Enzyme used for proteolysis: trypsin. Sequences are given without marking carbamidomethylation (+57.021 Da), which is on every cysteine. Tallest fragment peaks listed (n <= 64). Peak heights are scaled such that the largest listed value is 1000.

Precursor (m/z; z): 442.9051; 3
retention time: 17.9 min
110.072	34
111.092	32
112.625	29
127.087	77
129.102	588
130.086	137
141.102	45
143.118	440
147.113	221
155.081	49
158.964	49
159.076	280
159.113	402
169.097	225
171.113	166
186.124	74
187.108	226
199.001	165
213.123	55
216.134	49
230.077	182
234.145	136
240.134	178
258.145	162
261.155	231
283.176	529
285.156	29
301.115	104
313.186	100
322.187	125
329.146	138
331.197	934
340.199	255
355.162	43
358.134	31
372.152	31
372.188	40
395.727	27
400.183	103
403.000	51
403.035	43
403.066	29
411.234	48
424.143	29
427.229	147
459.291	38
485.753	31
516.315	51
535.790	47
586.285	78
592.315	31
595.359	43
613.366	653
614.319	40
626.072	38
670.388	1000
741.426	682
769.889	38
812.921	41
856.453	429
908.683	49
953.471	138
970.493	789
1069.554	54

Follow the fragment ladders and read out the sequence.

The precursor, m/z 442.9051 with charge state 3+, has neutral mass 1325.693 Da.

Starting from water plus a proton (19.018), the y series reads from the C-terminus:
y1 147.113: +128.095 = K
y2 234.145: +87.032 = S
y3 331.197: +97.052 = P
y4 459.291: +128.094 = K
y5 516.315: +57.024 = G
y6 613.366: +97.051 = P
y7 670.388: +57.022 = G
y8 741.426: +71.038 = A
y9 856.453: +115.027 = D
y10 970.493: +114.040 = N
y11 1069.554: +99.061 = V
Difference between MH+ and the last y ion: 257.15 = maybe E + K, or R + T; order not shown

b series, N-terminal end first, starting from the mass of a proton (1.007):
b2 187.108: +186.101 = maybe S + V; order not shown
b3 258.145: +71.037 = A
b? 586.285: +328.140 = an open gap

Result: [186.101 Da]AVNDAGPGKPSK, incomplete where a mass is shown.

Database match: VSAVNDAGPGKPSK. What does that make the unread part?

186.101: VS, 186.100 by calculation
Total: 1325.694 Da calculated, 1325.693 Da from the precursor.

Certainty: 0.99
Peak labels: [(147.113, "y1"), (234.145, "y2"), (331.197, "y3"), (459.291, "y4"), (516.315, "y5"), (613.366, "y6"), (670.388, "y7"), (741.426, "y8"), (856.453, "y9"), (970.493, "y10"), (485.753, "y10++"), (1069.554, "y11"), (614.319, "y13++"), (187.108, "b2"), (258.145, "b3"), (586.285, "b6"), (129.102, "y1-H2O"), (130.086, "y1-NH3"), (216.134, "y2-H2O"), (313.186, "y3-H2O"), (595.359, "y6-H2O"), (953.471, "y10-NH3"), (169.097, "b2-H2O"), (240.134, "b3-H2O"), (159.113, "a2"), (127.087, "internal-GP-CO"), (143.118, "internal-AV-CO"), (155.081, "internal-GP"), (159.076, "internal-SA"), (171.113, "internal-AV"), (186.124, "internal-GK"), (230.077, "internal-ND"), (283.176, "internal-PGK"), (285.156, "internal-AVN"), (301.115, "internal-NDA"), (329.146, "internal-VND"), (340.199, "internal-GPGK"), (358.134, "internal-NDAG"), (372.188, "internal-SAVN"), (400.183, "internal-AVND")]